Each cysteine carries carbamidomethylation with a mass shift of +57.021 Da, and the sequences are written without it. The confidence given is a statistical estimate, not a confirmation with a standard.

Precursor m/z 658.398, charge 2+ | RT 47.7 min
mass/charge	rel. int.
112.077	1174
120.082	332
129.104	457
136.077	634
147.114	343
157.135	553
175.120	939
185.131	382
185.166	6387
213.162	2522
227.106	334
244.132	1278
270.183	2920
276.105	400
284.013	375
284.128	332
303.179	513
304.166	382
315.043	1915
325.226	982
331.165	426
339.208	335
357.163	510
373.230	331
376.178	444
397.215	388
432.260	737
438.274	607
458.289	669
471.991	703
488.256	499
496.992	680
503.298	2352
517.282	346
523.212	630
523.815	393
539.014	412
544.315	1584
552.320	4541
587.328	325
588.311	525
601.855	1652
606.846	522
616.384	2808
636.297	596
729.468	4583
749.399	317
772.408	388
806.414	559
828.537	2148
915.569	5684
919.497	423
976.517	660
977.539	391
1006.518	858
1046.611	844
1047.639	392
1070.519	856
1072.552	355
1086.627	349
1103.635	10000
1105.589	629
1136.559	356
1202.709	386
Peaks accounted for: {"y1": 175.120, "y2": 304.166, "y3": 432.260, "y4": 503.298, "y5": 616.384, "y6": 729.468, "y7": 828.537, "y8": 915.569, "y8^2": 458.289, "y9": 1046.611, "y9^2": 523.815, "y10": 1103.635, "y10^2": 552.320, "y11": 1202.709, "y11^2": 601.855, "b2": 213.162, "b3": 270.183, "b5": 488.256, "b6": 587.328, "a2": 185.166, "int LA-CO": 157.135, "int LA": 185.131, "int GMS": 276.105}
Suggested sequence: LVGMSVLLAKER
Match probability: 99%
Modifications: none
Chemical formula: C58H106N16O16S
Calculated monoisotopic mass: 1314.7693 Da
Cleavages seen: 11 of 11
Organism: Homo sapiens
Neutral mass: 1314.781 Da
Order not shown by the fragments: none

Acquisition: Taxon: Homo sapiens. Proteolytic enzyme: trypsin. The fragmentation method was HCD.